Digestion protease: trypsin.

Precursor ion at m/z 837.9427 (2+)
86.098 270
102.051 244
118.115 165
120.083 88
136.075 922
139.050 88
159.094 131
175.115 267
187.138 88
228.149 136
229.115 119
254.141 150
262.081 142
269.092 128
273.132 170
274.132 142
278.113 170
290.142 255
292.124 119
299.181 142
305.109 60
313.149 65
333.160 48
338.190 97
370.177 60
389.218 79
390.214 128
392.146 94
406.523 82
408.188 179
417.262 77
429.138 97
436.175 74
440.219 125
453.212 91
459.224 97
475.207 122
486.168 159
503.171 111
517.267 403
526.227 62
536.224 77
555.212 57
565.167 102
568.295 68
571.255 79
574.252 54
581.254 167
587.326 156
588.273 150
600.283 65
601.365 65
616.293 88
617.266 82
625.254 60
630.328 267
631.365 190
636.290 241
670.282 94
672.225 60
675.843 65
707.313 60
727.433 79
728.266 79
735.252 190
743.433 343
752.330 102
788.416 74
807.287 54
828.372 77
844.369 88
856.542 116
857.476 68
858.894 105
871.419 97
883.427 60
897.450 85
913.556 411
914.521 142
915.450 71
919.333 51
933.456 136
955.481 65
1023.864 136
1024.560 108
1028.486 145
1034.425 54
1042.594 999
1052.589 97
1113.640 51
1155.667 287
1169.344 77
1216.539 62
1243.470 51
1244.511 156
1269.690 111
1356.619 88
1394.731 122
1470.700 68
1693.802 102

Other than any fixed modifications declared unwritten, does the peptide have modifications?
None to report.

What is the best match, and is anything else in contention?
GAYNNLEGLLLQVDR 99%

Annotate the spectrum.
86.098 L/I immonium | 102.051 E immonium | 136.075 Y immonium | 175.115 y1+ | 290.142 y2+ | 292.124 b3+ | 389.218 y3+ | 392.146 int(YNN) | 503.171 b5-NH3+ | 517.267 y4+ | 616.293 b6-NH3+ | 630.328 y5+ | 743.433 y6+ | 856.542 y7+ | 913.556 y8+ | 915.450 b9-NH3+ | 1024.560 y9-H2O+ | 1028.486 b10-NH3+ | 1042.594 y9+ | 1155.667 y10+ | 1269.690 y11+

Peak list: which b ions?
b3.

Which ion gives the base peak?
What appears at m/z 1042.594 is y9+, namely the last 9 residues (EGLLLQVDR), charge 1+.